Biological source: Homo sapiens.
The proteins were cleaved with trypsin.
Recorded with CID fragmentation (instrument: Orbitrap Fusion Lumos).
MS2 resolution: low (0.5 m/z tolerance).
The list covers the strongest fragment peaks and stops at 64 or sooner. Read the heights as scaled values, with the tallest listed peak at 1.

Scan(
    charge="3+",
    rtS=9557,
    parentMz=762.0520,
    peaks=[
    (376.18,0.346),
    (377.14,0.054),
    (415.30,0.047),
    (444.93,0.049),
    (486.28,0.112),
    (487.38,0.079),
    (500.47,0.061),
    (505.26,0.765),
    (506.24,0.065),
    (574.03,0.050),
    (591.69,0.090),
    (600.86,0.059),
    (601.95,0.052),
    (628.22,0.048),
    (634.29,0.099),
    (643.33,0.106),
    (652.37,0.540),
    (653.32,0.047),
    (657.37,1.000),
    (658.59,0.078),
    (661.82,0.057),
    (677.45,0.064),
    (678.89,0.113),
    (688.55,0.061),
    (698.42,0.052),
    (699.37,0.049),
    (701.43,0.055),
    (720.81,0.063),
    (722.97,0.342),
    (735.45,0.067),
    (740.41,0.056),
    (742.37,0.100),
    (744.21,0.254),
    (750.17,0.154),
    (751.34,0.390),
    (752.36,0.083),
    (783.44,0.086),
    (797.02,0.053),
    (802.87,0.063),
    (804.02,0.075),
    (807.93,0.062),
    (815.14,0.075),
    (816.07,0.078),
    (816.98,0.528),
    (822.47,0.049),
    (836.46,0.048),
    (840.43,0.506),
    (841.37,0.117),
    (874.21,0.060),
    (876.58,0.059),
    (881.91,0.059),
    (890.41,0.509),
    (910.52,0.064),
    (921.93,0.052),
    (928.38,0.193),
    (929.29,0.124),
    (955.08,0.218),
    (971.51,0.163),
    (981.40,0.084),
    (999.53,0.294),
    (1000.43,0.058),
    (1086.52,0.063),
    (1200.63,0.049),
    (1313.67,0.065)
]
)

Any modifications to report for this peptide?
Yes, list a TMT 6/10/11-plex tag on K19.

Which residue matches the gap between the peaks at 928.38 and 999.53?
A residue mass of 71.04, that of alanine (A), matches the observed gap of 71.15.

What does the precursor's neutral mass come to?
2283.134 Da, the result of (m/z minus 1.00728) times 3.

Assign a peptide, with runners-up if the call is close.
VPSTETEALASNLMGMFEK[+229.1629]
Confidence in the match: 99%
Other possibilities: none close

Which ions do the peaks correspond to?
376.18: y1
505.26: y2
652.37: y3
783.44: y4
840.43: y5
971.51: y6
643.33: y9++
678.89: y10++
735.45: y11++
744.21: b7
928.38: b9
999.53: b10
1086.52: b11
1200.63: b12
600.86: b12++
1313.67: b13
657.37: b13++
722.97: b14++
751.34: b15++
816.98: b16++
890.41: b17++
955.08: b18++
822.47: y5-H2O
981.40: b10-H2O
591.69: b12-H2O++
742.37: b15-H2O++
807.93: b16-H2O++
486.28: a5 or y6++
634.29: y9-H2O++ or y3-H2O
377.14: y1 13C
506.24: y2 13C
653.32: y3 13C
841.37: y5 13C
929.29: b9 13C
1000.43: b10 13C

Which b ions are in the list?
b7, b9, b10, b11, b12, b13, b14, b15, b16, b17 and b18.

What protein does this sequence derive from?
Rab GDP dissociation inhibitor alpha (GDI1, P31150), residues 119 to 137.